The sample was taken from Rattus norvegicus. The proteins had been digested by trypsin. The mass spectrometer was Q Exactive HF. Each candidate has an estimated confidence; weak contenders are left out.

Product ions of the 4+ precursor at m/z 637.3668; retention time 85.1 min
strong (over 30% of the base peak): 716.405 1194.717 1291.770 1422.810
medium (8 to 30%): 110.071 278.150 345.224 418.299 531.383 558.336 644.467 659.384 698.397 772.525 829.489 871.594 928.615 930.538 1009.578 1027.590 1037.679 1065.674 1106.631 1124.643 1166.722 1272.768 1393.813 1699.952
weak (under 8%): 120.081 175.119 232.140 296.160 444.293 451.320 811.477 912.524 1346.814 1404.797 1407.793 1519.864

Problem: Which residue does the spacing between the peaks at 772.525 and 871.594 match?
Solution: Measured gap 99.069 versus residue mass 99.068: a match to valine (V).

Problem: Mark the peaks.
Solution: immonium H = 110.071, y1 = 175.119, y2 = 232.140, int PPT-H2O = 278.150, int PPT = 296.160, y3 = 345.224, b1 = 418.299, y4 = 444.293, b2 = 531.383, y5 = 558.336, b3 = 644.467, y6 = 659.384, y7-H2O = 698.397, y7 = 716.405, b4 = 772.525, y8-H2O = 811.477, y8 = 829.489, b5 = 871.594, y9-H2O = 912.524, b6 = 928.615, y9 = 930.538, y10-H2O = 1009.578, y10 = 1027.590, a7 = 1037.679, b7 = 1065.674, y11-H2O = 1106.631, y11 = 1124.643, a8 = 1166.722, b8 = 1194.717, b9 = 1291.770, b10-H2O = 1404.797, b10 = 1422.810, b11 = 1519.864, b13-H2O = 1699.952

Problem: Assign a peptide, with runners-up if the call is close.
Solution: (tmtpro)-LLIQVGHEPMPPTLGTNVLGR
Confidence in the match: confident